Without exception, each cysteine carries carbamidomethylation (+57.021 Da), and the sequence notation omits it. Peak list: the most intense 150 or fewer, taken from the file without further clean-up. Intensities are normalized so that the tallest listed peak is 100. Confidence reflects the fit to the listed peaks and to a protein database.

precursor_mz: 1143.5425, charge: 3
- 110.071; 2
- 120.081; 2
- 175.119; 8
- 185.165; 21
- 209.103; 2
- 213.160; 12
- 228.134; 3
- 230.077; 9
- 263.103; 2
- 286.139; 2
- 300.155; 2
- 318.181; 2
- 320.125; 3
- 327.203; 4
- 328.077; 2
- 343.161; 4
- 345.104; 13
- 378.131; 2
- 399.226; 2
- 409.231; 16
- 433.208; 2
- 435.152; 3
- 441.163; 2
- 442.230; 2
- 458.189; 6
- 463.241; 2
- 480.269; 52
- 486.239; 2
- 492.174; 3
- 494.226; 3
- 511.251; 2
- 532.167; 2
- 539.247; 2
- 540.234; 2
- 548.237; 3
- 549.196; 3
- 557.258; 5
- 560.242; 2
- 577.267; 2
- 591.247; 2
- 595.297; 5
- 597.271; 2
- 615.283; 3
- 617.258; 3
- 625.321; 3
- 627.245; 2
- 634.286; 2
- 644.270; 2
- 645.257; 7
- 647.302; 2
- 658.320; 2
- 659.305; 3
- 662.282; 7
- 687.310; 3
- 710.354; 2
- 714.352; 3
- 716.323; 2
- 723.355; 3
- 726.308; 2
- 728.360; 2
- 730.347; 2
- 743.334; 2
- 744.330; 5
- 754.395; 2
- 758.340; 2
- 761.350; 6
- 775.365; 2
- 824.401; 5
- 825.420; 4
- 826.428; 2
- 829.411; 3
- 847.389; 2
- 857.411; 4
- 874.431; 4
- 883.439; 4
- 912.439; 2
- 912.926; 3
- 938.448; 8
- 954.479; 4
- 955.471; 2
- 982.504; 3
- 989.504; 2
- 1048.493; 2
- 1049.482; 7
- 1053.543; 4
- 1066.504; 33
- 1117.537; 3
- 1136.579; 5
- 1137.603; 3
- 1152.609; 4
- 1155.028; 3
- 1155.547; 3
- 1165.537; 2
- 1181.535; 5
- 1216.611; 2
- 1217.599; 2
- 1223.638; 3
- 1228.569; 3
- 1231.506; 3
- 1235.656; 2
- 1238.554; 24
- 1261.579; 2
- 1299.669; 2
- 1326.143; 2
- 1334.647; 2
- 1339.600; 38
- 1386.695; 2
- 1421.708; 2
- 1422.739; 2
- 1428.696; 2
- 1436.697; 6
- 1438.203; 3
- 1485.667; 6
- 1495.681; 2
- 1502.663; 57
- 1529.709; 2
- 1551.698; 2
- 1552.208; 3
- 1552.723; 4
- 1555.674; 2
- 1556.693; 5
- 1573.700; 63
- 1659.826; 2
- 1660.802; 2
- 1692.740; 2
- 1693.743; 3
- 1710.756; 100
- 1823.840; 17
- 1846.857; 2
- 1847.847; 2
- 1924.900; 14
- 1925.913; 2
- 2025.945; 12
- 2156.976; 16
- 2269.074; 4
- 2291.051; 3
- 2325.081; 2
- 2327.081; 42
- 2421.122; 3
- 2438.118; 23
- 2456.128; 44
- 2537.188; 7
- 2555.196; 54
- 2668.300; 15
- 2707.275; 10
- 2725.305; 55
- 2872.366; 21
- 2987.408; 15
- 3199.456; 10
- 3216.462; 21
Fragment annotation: 110.071 is imm(H) | 120.081 is imm(F) | 175.119 is y1+ | 185.165 is a2+ | 209.103 is HA internal | 213.160 is b2+ | 228.134 is LN internal | 230.077 is ND internal | 263.103 is DF internal | 286.139 is VEG internal | 300.155 is EGL internal | 318.181 is FGL internal | 320.125 is DFG internal | 327.203 is b3+ | 343.161 is LND internal | 345.104 is NDD internal | 378.131 is DDF internal | 399.226 is GLVE internal | 409.231 is y3+ | 433.208 is DFGL internal | 435.152 is DDFG internal | 442.230 is b4+ | 458.189 is LNDD internal | 463.241 is y4-NH3+ | 480.269 is y4+ | 492.174 is NDDF internal | 539.247 is b5-H2O+ | 540.234 is b5-NH3+ | 557.258 is b5+ | 595.297 is y5+ | 723.355 is y6+ | 743.334 is b7-H2O+ | 744.330 is b7-NH3+ | 761.350 is b7+ | 824.401 is y7+ | 857.411 is b8-NH3+ | 874.431 is b8+ | 938.448 is y8+ | 1048.493 is y9-H2O+ | 1049.482 is y9-NH3+ | 1066.504 is y9+ | 1155.028 is y21-H2O++ | 1155.547 is y21-NH3++ | 1181.535 is y10+ | 1228.569 is y22++ | 1238.554 is y11+ | 1326.143 is y24-NH3++ | 1334.647 is y24++ | 1339.600 is y12+ | 1436.697 is y26++ | 1502.663 is y13+ | 1551.698 is y28++ | 1552.208 is y28++ isotope | 1552.723 is y28++ 2nd isotope | 1555.674 is y14-H2O+ | 1556.693 is y14-NH3+ | 1573.700 is y14+ | 1692.740 is y15-H2O+ | 1693.743 is y15-H2O+ isotope | 1710.756 is y15+ | 1823.840 is y16+ | 1924.900 is y17+ | 1925.913 is y17+ isotope | 2025.945 is y18+ | 2156.976 is y19+ | 2327.081 is y21+ | 2438.118 is y22-H2O+ | 2456.128 is y22+ | 2537.188 is y23-H2O+ | 2555.196 is y23+ | 2668.300 is y24+ | 2707.275 is y25-H2O+ | 2725.305 is y25+ | 2872.366 is y26+ | 2987.408 is y27+ | 3199.456 is y29-NH3+ | 3216.462 is y29+
Interpretation: VLNDDFGLVEGLMTTIHAYTGDQNTQDAPHR, 0.99
Elemental formula: C147H226N42O51S; Calculated mass: 3427.6103 Da; Matched intensity: 84%; Bond coverage: 27 of 30; Observed mass: 3427.606 Da

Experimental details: The sample under study is from Staphylococcus aureus. Cleavage enzyme: trypsin. Note that the instrument was Orbitrap Fusion Lumos.